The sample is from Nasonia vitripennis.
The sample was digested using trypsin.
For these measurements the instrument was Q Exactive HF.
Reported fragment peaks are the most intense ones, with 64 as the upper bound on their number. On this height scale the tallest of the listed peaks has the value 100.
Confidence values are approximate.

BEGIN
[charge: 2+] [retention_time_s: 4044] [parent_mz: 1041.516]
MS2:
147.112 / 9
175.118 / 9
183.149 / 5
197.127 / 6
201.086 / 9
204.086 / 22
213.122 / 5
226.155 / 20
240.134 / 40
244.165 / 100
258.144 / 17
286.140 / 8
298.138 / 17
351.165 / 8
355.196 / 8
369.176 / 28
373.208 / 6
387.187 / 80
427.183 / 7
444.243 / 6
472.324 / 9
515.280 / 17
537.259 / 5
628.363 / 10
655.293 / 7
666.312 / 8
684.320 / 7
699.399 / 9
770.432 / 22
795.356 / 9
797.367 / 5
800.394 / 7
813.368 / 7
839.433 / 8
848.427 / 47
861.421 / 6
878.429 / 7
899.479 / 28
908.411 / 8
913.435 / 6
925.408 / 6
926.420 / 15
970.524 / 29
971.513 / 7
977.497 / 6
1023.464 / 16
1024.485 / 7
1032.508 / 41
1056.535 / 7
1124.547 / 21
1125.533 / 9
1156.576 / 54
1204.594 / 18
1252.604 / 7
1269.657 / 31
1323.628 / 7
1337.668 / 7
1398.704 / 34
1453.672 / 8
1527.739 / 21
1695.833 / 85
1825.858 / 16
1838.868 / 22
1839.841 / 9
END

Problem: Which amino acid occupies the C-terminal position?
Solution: Lysine, i.e. K.

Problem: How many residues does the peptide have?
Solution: Peptide length = 20 residues.

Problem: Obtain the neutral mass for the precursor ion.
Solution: Computed: 2081.017 Da. Method: (m/z − 1.00728) × 2.

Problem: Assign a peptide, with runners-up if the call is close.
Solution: EKEPAEELDAAEAALAAEPK, probability 99%

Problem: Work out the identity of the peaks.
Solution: [(147.112, "y1"), (244.165, "y2"), (373.208, "y3"), (444.243, "y4"), (515.280, "y5"), (628.363, "y6"), (699.399, "y7"), (770.432, "y8"), (899.479, "y9"), (970.524, "y10"), (1156.576, "y12"), (1269.657, "y13"), (1398.704, "y14"), (1527.739, "y15"), (1695.833, "y17"), (848.427, "y17++"), (258.144, "b2"), (387.187, "b3"), (684.320, "b6"), (813.368, "b7"), (1838.868, "b18"), (226.155, "y2-H2O"), (355.196, "y3-H2O"), (240.134, "b2-H2O"), (369.176, "b3-H2O"), (537.259, "b5-H2O"), (666.312, "b6-H2O"), (795.356, "b7-H2O"), (1023.464, "b9-H2O"), (1032.508, "parent-H2O++"), (201.086, "int(AE)"), (298.138, "int(EPA)"), (427.183, "int(EPAE)"), (655.293, "int(PAEELD)")]

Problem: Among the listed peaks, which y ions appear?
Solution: y1, y2, y3, y4, y5, y6, y7, y8, y9, y10, y12, y13, y14, y15 and y17.

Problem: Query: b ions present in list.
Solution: b2, b3, b6, b7 and b18.